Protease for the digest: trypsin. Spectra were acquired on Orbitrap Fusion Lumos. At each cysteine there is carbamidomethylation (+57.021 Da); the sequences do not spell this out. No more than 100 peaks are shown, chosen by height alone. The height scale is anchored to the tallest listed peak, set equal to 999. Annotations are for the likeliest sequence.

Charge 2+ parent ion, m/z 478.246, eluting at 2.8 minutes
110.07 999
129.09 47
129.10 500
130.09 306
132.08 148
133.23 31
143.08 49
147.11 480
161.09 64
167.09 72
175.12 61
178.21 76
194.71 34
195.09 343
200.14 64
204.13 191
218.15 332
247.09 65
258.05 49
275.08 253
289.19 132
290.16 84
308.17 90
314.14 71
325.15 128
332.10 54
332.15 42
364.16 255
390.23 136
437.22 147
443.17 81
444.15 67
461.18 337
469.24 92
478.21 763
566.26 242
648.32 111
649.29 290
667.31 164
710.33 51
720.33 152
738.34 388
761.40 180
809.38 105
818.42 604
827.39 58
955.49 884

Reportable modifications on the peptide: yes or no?
No, none.

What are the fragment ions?
* 110.07 = Imm-H
* 818.42 = y(8)
* 129.10 = y(1)-H2O
* 147.11 = y(1)
* 738.34 = b(7)
* 195.09 = b(2)
* 218.15 = y(2)
* 130.09 = y(1)-NH3
* 649.29 = b(6)-H2O
* 566.26 = b(5)
* 761.40 = y(7)
* 667.31 = b(6)
* 720.33 = b(7)-H2O
* 437.22 = b(4)
* 390.23 = y(4)
* 289.19 = y(3)
* 325.15 = b(6)-H2O^2
* 648.32 = y(6)
* 809.38 = b(8)
* 469.24 = prec-H2O^2
* 308.17 = b(3)
* 290.16 = b(3)-H2O
* 167.09 = a(2)
* 200.14 = y(2)-H2O
* 143.08 = internal AA

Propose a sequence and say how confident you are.
HGLEETAAK
Certainty: almost certain
Runners-up: n/a

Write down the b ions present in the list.
b2, b3, b4, b5, b6, b7 and b8.